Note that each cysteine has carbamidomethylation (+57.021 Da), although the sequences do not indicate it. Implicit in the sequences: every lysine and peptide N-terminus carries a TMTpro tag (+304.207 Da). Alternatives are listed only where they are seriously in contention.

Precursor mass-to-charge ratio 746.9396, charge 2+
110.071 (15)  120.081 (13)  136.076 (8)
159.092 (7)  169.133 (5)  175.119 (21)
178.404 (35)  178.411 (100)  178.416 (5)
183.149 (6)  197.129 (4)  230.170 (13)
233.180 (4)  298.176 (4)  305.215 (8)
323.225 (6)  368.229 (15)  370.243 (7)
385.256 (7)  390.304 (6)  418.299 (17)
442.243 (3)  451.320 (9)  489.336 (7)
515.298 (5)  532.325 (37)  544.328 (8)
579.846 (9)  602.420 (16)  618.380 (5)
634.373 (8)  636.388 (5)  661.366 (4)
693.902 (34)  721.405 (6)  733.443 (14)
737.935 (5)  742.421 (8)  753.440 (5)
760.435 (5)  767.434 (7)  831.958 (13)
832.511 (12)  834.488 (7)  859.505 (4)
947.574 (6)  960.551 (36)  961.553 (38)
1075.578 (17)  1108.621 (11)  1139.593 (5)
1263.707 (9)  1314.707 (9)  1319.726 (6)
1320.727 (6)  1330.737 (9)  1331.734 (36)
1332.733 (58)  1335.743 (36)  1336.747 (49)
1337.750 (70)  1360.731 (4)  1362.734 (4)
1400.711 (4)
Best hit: LDTVVEFPIR 0.99
Modifications: only the fixed ones; Elemental formula: C63[13C]7H114N14[15N]2O19; Theoretical neutral mass: 1491.8622 Da; Share of listed intensity explained: 30%; Backbone bonds with an ion: 8 of 9; From protein: Ubiquitin carboxyl-terminal hydrolase 4 (USP4, Q13107); Location: 838-847; Organism: Homo sapiens; Observed mass: 1491.865 Da; Order not shown by the fragments: P8-I9
Peak identities:
961.553  b6
532.325  y4
960.551  y8
175.119  y1
1075.578  y9
418.299  b1
368.229  y3-NH3
733.443  b4
120.081  imm F
832.511  b5
1108.621  b7
305.215  cleaved tag
742.421  y6-H2O
634.373  b3
385.256  y3
390.304  a1
760.435  y6
737.935  parent-H2O++
515.298  y4-NH3
859.505  y7
661.366  y5

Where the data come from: The sample analysed here came from Homo sapiens. Protease for the digest: trypsin. MS instrument: Orbitrap Fusion Lumos | fragmentation: HCD.